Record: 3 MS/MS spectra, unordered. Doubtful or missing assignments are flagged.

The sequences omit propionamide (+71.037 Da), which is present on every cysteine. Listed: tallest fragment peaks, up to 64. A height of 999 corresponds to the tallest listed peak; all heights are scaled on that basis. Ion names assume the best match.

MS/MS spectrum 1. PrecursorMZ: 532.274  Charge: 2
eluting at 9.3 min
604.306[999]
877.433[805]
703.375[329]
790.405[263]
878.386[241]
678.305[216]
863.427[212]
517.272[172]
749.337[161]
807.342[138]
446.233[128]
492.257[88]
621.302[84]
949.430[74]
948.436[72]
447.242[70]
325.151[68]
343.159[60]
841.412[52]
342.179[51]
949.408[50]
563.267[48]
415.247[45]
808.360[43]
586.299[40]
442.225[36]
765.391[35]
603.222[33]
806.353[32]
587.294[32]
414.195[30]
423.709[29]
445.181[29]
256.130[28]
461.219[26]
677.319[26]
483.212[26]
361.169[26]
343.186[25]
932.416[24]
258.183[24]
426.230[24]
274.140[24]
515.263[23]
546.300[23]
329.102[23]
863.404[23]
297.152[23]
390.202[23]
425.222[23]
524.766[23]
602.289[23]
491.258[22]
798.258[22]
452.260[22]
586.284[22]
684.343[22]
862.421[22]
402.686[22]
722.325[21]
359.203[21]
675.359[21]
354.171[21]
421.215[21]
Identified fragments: [(256.130, "b(3)-18"), (274.140, "b(3)"), (342.179, "y(3)-17"), (343.159, "b(4)-18"), (343.186, "y(7)-18^2+"), (359.203, "y(3)"), (361.169, "b(4)"), (442.225, "b(5)-18"), (446.233, "y(4)"), (517.272, "y(5)"), (586.299, "y(6)-18"), (604.306, "y(6)"), (703.375, "y(7)"), (790.405, "y(8)"), (877.433, "y(9)")]
Call: SVSSVSASPSR
Est. probability: 99%
Protein: Neurofilament heavy polypeptide (NEFH, P12036)
Residues: 54-64
Organism: Homo sapiens

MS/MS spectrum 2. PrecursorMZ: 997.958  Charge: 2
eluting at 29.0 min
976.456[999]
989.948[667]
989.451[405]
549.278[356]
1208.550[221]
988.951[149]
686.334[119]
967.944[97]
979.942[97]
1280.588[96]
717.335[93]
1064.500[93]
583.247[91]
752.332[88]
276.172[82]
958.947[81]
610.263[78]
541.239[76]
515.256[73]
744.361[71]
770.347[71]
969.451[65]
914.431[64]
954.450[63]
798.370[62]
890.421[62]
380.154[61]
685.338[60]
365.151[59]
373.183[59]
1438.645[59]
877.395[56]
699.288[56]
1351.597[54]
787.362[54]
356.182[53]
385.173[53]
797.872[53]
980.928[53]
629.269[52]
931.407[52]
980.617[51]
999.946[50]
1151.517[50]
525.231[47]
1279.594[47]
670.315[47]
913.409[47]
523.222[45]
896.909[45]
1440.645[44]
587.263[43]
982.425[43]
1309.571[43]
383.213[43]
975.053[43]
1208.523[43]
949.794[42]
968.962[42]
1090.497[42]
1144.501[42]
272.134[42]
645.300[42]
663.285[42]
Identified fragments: [(276.172, "y(2)"), (373.183, "int. GGTR[+0.9840]"), (541.239, "b(7)-17"), (549.278, "y(4)"), (645.300, "b(8)"), (686.334, "y(5)"), (770.347, "b(10)-17"), (787.362, "b(10)"), (797.872, "y(15)^2+"), (798.370, "y(15)^2+ iso1"), (890.421, "y(7)"), (896.909, "y(18)-17^2+"), (913.409, "b(12)-18"), (931.407, "b(12)"), (969.451, "y(20)^2+"), (988.951, "p-18^2+"), (989.451, "p-17^2+"), (989.948, "p-17^2+ iso1"), (1064.500, "y(9)"), (1144.501, "b(15)-18"), (1151.517, "y(10)"), (1208.550, "y(11)"), (1279.594, "y(12)"), (1309.571, "b(16)")]
Call: GGAGGTR[+0.9840]SAAGSSSGFHSWTR
Est. probability: 50%
Other candidates: anything else (50%)

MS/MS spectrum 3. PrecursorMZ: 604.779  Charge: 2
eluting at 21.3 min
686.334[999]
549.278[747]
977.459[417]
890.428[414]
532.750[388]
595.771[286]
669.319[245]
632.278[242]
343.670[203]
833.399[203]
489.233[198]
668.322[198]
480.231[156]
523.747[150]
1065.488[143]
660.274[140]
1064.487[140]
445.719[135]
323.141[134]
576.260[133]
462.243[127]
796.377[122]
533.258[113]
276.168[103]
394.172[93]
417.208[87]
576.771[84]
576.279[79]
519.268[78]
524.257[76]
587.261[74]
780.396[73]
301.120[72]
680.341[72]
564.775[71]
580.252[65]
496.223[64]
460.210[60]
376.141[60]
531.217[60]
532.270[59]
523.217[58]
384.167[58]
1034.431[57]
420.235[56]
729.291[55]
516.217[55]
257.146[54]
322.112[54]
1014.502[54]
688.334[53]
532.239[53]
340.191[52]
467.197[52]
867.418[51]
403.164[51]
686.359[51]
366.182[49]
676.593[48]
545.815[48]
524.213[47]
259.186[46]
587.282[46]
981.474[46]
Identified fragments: [(276.168, "y(2)"), (301.120, "b(4)-18"), (343.670, "y(5)^2+"), (376.141, "b(5)"), (417.208, "y(6)^2+"), (445.719, "y(7)^2+"), (462.243, "y(3)"), (467.197, "b(9)^2+"), (480.231, "y(8)-18^2+"), (489.233, "y(8)^2+"), (523.217, "b(6)"), (523.747, "y(9)-18^2+"), (532.750, "y(9)^2+"), (549.278, "y(4)"), (576.260, "y(10)^2+"), (595.771, "p-18^2+"), (632.278, "a(7)"), (660.274, "b(7)"), (668.322, "y(5)-18"), (669.319, "y(5)-17"), (686.334, "y(5)"), (729.291, "b(8)-18"), (833.399, "y(6)"), (890.428, "y(7)"), (977.459, "y(8)"), (1034.431, "b(10)"), (1064.487, "y(9)"), (1065.488, "y(9) iso1")]
Call: GSSSGFHSWTR
Est. probability: 99%
Protein: Neurofilament heavy polypeptide (NEFH, P12036)
Residues: 42-52
Organism: Homo sapiens

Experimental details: Sample: Homo sapiens. The peptides come from proteins digested with trypsin. Acquisition was done on timsTOF Pro.